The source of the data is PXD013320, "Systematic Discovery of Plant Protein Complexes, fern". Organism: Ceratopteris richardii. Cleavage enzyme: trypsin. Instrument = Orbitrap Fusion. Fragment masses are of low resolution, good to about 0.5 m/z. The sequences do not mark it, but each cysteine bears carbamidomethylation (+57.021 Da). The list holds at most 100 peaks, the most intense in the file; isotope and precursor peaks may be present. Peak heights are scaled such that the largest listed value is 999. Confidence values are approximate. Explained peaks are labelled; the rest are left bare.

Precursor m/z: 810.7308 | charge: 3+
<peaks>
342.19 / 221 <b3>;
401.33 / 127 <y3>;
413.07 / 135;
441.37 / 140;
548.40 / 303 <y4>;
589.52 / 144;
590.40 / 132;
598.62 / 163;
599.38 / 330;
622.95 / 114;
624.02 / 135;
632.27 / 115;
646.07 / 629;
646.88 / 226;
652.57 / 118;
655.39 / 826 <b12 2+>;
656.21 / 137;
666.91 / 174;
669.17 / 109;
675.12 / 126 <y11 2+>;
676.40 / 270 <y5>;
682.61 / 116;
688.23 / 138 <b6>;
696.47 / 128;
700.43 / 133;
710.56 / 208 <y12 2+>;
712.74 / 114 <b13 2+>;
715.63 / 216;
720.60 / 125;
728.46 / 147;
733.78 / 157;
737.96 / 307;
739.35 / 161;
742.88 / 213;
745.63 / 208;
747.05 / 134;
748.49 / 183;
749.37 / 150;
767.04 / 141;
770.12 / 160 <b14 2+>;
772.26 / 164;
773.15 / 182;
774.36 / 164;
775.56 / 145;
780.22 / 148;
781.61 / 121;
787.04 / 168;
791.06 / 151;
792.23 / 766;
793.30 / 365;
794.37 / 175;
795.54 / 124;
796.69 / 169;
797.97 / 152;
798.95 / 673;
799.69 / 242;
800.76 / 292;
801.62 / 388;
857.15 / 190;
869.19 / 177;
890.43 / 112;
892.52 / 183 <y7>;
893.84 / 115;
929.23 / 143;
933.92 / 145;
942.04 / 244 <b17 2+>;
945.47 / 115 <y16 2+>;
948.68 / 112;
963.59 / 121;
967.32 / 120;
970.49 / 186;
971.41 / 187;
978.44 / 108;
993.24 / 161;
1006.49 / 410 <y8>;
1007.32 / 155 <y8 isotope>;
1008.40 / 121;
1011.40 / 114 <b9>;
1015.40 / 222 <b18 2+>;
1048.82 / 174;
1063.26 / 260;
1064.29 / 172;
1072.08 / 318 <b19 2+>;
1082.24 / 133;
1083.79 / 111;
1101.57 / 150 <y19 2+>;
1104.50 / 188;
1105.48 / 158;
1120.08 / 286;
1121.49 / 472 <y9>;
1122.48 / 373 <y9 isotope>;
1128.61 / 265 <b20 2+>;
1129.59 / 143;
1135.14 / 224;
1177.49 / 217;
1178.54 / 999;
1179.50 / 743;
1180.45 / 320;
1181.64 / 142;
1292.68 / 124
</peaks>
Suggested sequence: EVLQAM[Oxidation]HADANLDNSEQFLLR
ID confidence: near certain
Close rivals: n/a
Calculated mass: 2429.1645 Da
Error: +2.5 ppm
Backbone bonds with an ion: 14 of 20
Protein's organism: Ceratopteris richardii
Measured neutral mass: 2429.171 Da